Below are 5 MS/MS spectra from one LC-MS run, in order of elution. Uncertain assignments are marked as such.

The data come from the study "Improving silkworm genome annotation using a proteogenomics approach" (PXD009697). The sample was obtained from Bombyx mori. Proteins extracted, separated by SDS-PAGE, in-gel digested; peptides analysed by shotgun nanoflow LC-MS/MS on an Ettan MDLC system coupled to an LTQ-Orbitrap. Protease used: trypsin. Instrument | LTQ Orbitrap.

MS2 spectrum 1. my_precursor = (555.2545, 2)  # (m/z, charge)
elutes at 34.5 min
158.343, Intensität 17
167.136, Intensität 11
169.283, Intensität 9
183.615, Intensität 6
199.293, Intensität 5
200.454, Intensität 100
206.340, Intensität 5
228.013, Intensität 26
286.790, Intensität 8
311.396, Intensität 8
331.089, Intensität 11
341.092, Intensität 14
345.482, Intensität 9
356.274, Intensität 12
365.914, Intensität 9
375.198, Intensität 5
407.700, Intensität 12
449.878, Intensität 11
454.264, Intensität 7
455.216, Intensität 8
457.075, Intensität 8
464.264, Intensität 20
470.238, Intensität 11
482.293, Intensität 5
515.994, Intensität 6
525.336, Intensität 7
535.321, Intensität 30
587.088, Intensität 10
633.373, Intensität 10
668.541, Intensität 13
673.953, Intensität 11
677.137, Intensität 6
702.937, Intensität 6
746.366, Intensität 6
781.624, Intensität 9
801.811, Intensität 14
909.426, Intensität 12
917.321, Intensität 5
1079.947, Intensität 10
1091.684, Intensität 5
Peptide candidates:
1) AQ[+0.9840]YEEIAQ[+0.9840]R: outside chance, 30%
2) something else: favoured, 70%
Peaks accounted for: {"375.20": "y3", "455.22": "y7(2+)", "746.37": "y6", "909.43": "y7"}

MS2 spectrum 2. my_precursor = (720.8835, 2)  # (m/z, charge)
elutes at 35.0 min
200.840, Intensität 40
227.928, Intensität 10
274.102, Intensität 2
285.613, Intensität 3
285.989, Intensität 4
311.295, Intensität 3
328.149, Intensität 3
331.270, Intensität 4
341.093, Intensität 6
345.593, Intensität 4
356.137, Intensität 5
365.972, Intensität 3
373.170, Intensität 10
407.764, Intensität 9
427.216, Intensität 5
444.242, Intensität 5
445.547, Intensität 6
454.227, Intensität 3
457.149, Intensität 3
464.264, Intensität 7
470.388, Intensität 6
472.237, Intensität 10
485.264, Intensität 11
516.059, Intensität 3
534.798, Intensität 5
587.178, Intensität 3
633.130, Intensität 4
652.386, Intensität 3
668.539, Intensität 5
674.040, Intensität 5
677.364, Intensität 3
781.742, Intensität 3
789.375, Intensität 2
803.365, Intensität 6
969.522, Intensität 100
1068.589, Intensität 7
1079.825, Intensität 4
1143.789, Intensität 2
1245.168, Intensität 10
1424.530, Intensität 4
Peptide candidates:
1) SGQ[+0.9840]VVPGYGHAVLR: favoured, 80%
2) something else: outside chance, 20%
Peaks accounted for: {"274.10": "b3", "373.17": "b4", "444.24": "a5", "454.23": "b5-H2O", "472.24": "b5", "485.26": "y9(2+)", "534.80": "y10(2+)", "652.39": "y6", "677.36": "y13(2+)", "789.38": "b8", "969.52": "y9", "1068.59": "y10"}

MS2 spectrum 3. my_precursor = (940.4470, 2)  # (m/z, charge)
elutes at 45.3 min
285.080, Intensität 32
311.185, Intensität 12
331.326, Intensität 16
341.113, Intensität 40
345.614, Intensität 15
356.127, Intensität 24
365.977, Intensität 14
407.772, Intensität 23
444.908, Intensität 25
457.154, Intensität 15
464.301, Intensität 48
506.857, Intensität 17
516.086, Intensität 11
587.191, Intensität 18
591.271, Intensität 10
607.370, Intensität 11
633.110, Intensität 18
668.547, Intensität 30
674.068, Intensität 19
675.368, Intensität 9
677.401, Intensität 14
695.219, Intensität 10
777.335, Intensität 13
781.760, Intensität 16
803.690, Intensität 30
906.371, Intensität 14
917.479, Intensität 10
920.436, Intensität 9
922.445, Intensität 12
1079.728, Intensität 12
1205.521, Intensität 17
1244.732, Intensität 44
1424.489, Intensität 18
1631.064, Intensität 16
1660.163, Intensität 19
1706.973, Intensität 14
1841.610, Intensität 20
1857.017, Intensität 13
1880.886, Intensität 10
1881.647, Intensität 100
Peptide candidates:
1) VFEVSLADLQ[+0.9840]ADTDAER: probable, 85%
2) something else: outside chance, 15%
Peaks accounted for: {"591.27": "y5", "675.37": "b6", "777.34": "y7", "906.37": "y8", "1205.52": "y11"}

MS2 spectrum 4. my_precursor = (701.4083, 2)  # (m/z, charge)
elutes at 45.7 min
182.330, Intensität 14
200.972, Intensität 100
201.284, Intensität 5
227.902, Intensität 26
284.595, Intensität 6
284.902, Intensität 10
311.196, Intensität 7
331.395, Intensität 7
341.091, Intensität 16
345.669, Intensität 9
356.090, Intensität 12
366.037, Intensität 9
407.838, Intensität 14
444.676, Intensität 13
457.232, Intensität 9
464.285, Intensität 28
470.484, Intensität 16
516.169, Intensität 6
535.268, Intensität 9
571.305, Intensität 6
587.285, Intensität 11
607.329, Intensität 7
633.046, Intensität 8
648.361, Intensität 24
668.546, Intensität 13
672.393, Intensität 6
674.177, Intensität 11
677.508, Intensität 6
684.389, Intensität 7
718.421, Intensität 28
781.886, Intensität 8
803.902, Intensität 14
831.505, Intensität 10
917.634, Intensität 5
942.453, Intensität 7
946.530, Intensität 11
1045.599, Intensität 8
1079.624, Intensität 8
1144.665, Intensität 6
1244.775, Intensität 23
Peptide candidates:
1) KQ[+0.9840]VVN[+0.9840]IPSFIVR: probable, 90%
Peaks accounted for: {"571.31": "b5", "684.39": "b6", "718.42": "y6", "831.51": "y7", "946.53": "y8", "1045.60": "y9", "1144.67": "y10"}

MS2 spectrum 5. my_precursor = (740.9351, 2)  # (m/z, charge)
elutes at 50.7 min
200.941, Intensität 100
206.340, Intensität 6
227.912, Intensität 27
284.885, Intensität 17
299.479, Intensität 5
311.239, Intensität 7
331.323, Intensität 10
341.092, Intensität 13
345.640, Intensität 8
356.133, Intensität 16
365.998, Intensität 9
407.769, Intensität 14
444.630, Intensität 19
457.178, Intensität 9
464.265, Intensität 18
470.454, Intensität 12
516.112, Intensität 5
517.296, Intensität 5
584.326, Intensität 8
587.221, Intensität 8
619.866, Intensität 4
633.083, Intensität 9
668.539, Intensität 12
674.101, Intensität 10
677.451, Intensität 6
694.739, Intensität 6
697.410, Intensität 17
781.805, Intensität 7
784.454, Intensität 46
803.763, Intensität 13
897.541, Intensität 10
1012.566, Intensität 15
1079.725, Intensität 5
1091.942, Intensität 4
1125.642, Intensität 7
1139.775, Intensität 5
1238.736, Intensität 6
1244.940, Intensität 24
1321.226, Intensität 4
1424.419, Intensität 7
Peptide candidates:
1) IQ[+0.9840]LLDLPGIIEGAK: probable, 90%
Peaks accounted for: {"517.30": "y5", "584.33": "b5", "619.87": "y12(2+)", "697.41": "b6", "784.45": "y8", "897.54": "y9", "1012.57": "y10", "1125.64": "y11", "1238.74": "y12"}